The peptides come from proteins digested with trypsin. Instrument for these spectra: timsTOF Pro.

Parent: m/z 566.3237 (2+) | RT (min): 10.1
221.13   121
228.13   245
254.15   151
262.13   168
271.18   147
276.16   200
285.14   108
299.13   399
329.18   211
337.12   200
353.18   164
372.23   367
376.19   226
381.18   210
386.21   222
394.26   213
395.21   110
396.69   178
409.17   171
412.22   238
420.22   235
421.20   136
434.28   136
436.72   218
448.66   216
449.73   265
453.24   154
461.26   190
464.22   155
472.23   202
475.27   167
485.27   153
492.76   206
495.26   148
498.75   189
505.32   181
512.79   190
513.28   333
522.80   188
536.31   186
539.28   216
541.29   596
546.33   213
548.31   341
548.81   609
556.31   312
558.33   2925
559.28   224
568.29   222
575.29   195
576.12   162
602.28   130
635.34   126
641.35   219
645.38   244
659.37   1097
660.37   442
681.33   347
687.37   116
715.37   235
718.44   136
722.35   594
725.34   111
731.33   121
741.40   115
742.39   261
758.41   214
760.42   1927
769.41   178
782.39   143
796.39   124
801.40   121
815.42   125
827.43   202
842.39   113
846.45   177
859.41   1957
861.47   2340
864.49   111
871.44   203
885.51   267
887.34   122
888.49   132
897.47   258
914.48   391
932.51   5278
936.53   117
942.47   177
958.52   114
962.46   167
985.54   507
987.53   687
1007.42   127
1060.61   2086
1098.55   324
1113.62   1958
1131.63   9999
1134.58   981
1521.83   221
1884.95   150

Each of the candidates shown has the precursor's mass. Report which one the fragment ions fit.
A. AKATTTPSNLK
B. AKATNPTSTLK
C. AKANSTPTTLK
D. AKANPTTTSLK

Pick A, AKATTTPSNLK.

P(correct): 0.99
Peak labels: 228.13 -> b5-18^2+, 254.15 -> b3-17, 271.18 -> b3, 299.13 -> int. PSN, 372.23 -> b4, 436.72 -> b9^2+, 556.31 -> b6-18, 558.33 -> y5, 641.35 -> y6-18, 659.37 -> y6, 758.41 -> b8, 760.42 -> y7, 861.47 -> y8, 914.48 -> y9-18, 932.51 -> y9, 985.54 -> b10, 1060.61 -> y10